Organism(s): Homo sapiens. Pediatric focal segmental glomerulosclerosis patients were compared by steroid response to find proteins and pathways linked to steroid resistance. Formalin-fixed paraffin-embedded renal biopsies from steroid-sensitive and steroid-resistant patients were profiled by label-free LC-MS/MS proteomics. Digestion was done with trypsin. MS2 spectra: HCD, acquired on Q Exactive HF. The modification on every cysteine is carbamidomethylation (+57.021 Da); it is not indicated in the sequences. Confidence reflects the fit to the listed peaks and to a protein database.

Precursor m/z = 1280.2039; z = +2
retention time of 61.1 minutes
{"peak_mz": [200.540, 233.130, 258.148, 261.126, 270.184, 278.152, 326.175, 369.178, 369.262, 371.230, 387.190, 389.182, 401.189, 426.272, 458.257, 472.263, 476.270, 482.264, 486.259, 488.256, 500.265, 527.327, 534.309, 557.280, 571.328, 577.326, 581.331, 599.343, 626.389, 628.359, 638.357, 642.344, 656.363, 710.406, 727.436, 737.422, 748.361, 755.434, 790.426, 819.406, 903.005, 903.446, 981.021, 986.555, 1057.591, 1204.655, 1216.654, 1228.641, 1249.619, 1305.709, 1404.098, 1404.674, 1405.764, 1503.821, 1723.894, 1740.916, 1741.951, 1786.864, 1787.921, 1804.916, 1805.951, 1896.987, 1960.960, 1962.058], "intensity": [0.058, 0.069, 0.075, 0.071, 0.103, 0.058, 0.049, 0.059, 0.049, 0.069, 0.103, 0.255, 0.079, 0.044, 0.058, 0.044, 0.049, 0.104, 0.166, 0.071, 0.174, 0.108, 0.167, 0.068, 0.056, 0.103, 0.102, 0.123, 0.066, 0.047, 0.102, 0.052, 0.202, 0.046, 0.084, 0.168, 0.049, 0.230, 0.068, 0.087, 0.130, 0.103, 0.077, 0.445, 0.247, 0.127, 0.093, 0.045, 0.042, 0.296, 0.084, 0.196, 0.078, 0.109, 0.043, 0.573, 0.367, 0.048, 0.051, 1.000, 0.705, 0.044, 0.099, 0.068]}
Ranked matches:
#1 VETGVLK[+27.9949]P[+15.9949]GMVVTFAPVNVTTEVK (confidence 60%)
#2 VETGVLK[+27.9949]PGM[+15.9949]VVTFAPVNVTTEVK (confidence 25%)
Measured neutral mass: 2558.393 Da
Identified fragments, assuming the first: 1804.916 (y17), 986.555 (y9), 1305.709 (y12), 1057.591 (y10), 755.434 (b7), 737.422 (b7-H2O), 486.259 (b5), 1204.655 (y11), 599.343 (b6), 1503.821 (y14), 387.190 (b4), 577.326 (y5), 270.184 (int(LK[+27.9949])), 581.331 (b6-H2O), 727.436 (a7), 401.189 (int(P[+15.9949]GMV)), 981.021 (y18²⁺), 258.148 (int(TGV)), 371.230 (int(TGVL)), 790.426 (y7), 369.178 (b4-H2O), 458.257 (y4-H2O), 1787.921 (y17-NH3), 476.270 (y4), 426.272 (int(GVLK[+27.9949]))